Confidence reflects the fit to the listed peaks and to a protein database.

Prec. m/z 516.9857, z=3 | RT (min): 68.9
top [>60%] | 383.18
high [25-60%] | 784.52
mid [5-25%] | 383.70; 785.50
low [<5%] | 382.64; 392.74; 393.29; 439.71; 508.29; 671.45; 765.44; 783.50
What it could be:
1. [TMTpro]-GVPILPC[Carbamidomethyl]GK[TMTpro] (prob. 0.90)
Explained intensity: 90%
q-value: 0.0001
Protein match: cAMP-binding proteins-catabolite gene activator and regulatory subunit of cAMP-dependent protein kinase (KY5_0683, A0A291Q1T7)
Species: Streptomyces formicae
Measured neutral mass: 1547.935 Da
Stretches of unproven order: G1-I4, P6-C7, G8-K9
Annotated peaks: 508.29 (y2), 765.44 (y4), 383.18 (y4++), 439.71 (y5++), 671.45 (b4), 784.52 (b5), 392.74 (b5++), 785.50 (b5 13C)

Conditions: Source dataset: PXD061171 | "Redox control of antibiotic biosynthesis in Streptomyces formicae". Source organism: Streptomyces formicae. Conditions of this sample: material: whole-cell biomass; medium: SFM agar; time: 5 days growth. Proteins were proteolysed with trypsin. How were the spectra acquired? On Orbitrap Eclipse, using CID. Fragment m/z values are accurate only to about 0.5.